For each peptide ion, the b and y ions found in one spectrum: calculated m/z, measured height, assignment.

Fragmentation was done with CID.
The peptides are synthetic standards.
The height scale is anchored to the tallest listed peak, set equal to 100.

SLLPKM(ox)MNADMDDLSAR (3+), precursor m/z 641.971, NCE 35
201.123=6% (b(2)); 314.207=12% (b(3)); 333.188=4% (y(3)); 404.187=2% (y(7)^2); 446.272=3% (y(4));
466.241=2% (b(8)^2); 501.759=6% (b(9)^2); 554.240=2% (y(10)^2); 559.273=7% (b(10)^2); 561.299=4% (y(5));
624.793=9% (b(11)^2); 676.326=11% (y(6)); 682.306=3% (b(12)^2); 739.820=4% (b(13)^2); 757.326=1% (y(13)^2);
796.362=5% (b(14)^2); 805.852=100% (y(14)^2); 807.367=27% (y(7)); 839.878=2% (b(15)^2); 862.394=38% (y(15)^2);
922.393=8% (y(8)); 1117.538=1% (b(10))

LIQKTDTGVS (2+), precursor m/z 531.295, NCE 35
205.118=3% (y(2)); 227.175=21% (b(2)); 354.182=1% (y(7)^2); 355.234=11% (b(3)); 363.187=3% (y(4));
400.729=1% (b(7)^2); 418.211=11% (y(8)^2); 429.240=6% (b(8)^2); 474.753=6% (y(9)^2); 478.214=6% (y(5));
478.774=100% (b(9)^2); 483.329=4% (b(4)); 579.262=3% (y(6)); 584.377=2% (b(5)); 699.404=5% (b(6));
707.357=12% (y(7)); 800.451=5% (b(7)); 835.416=49% (y(8)); 857.473=16% (b(8)); 948.500=1% (y(9));
956.541=9% (b(9))

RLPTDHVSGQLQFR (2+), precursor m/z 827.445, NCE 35
546.283=2% (b(10)^2); 583.320=73% (b(5)); 602.825=2% (b(11)^2); 666.855=3% (b(12)^2); 692.852=3% (y(12)^2);
720.379=2% (b(6)); 740.389=2% (b(13)^2); 748.410=2% (y(6)); 749.394=2% (y(13)^2); 819.447=8% (b(7));
835.442=2% (y(7)); 934.510=2% (y(8)); 1071.569=100% (y(9)); 1091.559=2% (b(10)); 1186.596=1% (y(10));
1204.643=2% (b(11)); 1332.702=2% (b(12)); 1384.697=5% (y(12)); 1479.770=3% (b(13)); 1497.781=3% (y(13))

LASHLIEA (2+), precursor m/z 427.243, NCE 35
185.128=5% (b(2)); 219.098=10% (y(2)); 318.197=2% (b(6)^2); 332.182=3% (y(3)); 335.182=17% (y(6)^2);
370.701=24% (y(7)^2); 382.719=100% (b(7)^2); 409.219=22% (b(4)); 445.266=2% (y(4)); 522.303=3% (b(5));
635.388=50% (b(6)); 669.357=9% (y(6)); 740.394=1% (y(7)); 764.430=23% (b(7))

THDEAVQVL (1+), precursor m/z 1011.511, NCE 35
483.183=2% (b(4)); 554.221=7% (b(5)); 653.289=28% (b(6)); 781.348=32% (b(7)); 880.416=100% (b(8))

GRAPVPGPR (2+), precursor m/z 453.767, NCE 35
175.119=10% (y(1)); 213.627=3% (y(4)^2); 214.130=40% (b(2)); 272.172=3% (y(2)); 285.167=16% (b(3));
289.674=2% (b(6)^2); 311.687=5% (y(6)^2); 329.193=4% (y(3)); 347.206=5% (y(7)^2); 366.711=12% (b(8)^2);
382.220=4% (b(4)); 425.256=5% (y(8)^2); 426.246=89% (y(4)); 481.288=100% (b(5)); 525.314=6% (y(5));
578.341=3% (b(6)); 622.367=90% (y(6)); 635.362=28% (b(7)); 693.404=93% (y(7)); 732.415=10% (b(8))

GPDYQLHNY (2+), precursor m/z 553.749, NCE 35
182.081=9% (y(1)); 270.108=17% (b(3)); 296.124=18% (y(2)); 406.190=29% (b(7)^2); 433.172=40% (b(4));
463.212=100% (b(8)^2); 476.712=2% (y(7)^2); 525.238=21% (y(8)^2); 546.267=16% (y(4)); 561.230=6% (b(5));
674.314=26% (b(6)); 811.373=48% (b(7)); 837.389=13% (y(6)); 925.416=9% (b(8)); 952.416=11% (y(7))

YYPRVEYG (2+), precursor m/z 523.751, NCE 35
239.103=6% (y(2)); 327.134=38% (b(2)); 360.687=7% (y(6)^2); 442.219=2% (y(7)^2); 486.235=16% (b(7)^2);
679.356=1% (b(5)); 720.367=100% (y(6)); 808.399=11% (b(6))

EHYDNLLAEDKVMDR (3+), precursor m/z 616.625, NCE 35
175.119=2% (y(1)); 267.109=5% (b(2)); 324.679=9% (y(5)^2); 382.192=7% (y(6)^2); 421.186=5% (y(3));
430.172=3% (b(3)); 446.713=1% (y(7)^2); 482.232=8% (y(8)^2); 520.255=7% (y(4)); 538.774=5% (y(9)^2);
595.316=4% (y(10)^2); 648.350=2% (y(5)); 652.337=5% (y(11)^2); 709.851=32% (y(12)^2); 763.377=3% (y(6));
772.326=2% (b(6)); 791.383=100% (y(13)^2); 837.377=8% (b(14)^2); 885.410=1% (b(7)); 892.419=2% (y(7));
963.456=3% (y(8))

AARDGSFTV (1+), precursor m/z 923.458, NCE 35
299.183=16% (b(3)); 366.202=3% (y(3)); 414.210=100% (b(4)); 453.234=2% (y(4)); 471.231=6% (b(5));
510.256=2% (y(5)); 558.263=9% (b(6)); 625.283=7% (y(6)); 705.331=30% (b(7)); 781.384=29% (y(7));
806.379=59% (b(8)); 852.421=10% (y(8))

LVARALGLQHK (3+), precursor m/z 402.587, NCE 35
213.160=7% (b(2)); 291.672=2% (y(5)^2); 383.732=3% (y(7)^2); 412.230=1% (y(3)); 461.795=1% (b(9)^2);
497.301=100% (y(9)^2); 511.335=1% (b(5)); 525.314=2% (y(4)); 530.325=2% (b(10)^2); 546.835=28% (y(10)^2);
582.336=5% (y(5))

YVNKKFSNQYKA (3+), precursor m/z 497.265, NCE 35
191.110=1% (y(3)^2); 218.150=2% (y(2)); 263.139=9% (b(2)); 317.190=1% (b(5)^2); 377.182=3% (b(3));
381.213=5% (y(3)); 390.724=5% (b(6)^2); 429.211=7% (y(7)^2); 434.240=4% (b(7)^2); 491.261=23% (b(8)^2);
505.277=3% (b(4)); 509.272=1% (y(4)); 555.291=5% (b(9)^2); 557.306=8% (y(9)^2); 614.328=100% (y(10)^2);
623.315=10% (y(5)); 633.372=10% (b(5)); 636.822=19% (b(10)^2); 663.862=23% (y(11)^2); 700.870=25% (b(11)^2);
710.347=15% (y(6)); 857.415=6% (y(7)); 985.510=3% (y(8))